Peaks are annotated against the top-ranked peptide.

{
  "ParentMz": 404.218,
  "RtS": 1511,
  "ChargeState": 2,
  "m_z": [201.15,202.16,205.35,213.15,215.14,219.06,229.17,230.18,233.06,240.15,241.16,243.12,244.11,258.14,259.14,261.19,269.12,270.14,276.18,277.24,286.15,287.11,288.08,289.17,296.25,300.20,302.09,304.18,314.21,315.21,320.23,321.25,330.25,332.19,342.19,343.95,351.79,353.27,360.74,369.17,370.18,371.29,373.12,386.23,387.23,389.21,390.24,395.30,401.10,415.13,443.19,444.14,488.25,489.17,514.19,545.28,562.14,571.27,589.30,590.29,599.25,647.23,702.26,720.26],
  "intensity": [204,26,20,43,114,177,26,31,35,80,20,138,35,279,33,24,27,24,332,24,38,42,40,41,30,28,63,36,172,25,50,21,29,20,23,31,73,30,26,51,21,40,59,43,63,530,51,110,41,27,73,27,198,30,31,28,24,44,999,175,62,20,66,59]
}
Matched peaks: {"589.30": "y5", "389.21": "y3", "276.18": "y2", "258.14": "y2-H2O", "201.15": "b2-H2O", "488.25": "y4", "219.06": "b2", "590.29": "y5+i", "395.30": "p-H2O^2", "302.09": "b3-H2O", "390.24": "y3+i", "489.17": "y4+i"}
Best hit: SMTVLEK
Probability: 0.99
Monoisotopic mass: 806.4208 Da | Precursor neutral mass: 806.421 Da

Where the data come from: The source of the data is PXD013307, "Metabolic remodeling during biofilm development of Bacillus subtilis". Origin (species): Bacillus subtilis subsp. subtilis NCIB 3610 = ATCC 6051 = DSM 10. Sample details: strain: NCIB 3610; material: pellicle biofilm cells; time: 28 h. Enzyme used for proteolysis: trypsin. Precursor fragmentation: HCD. MS2 resolution: low (0.5 m/z tolerance).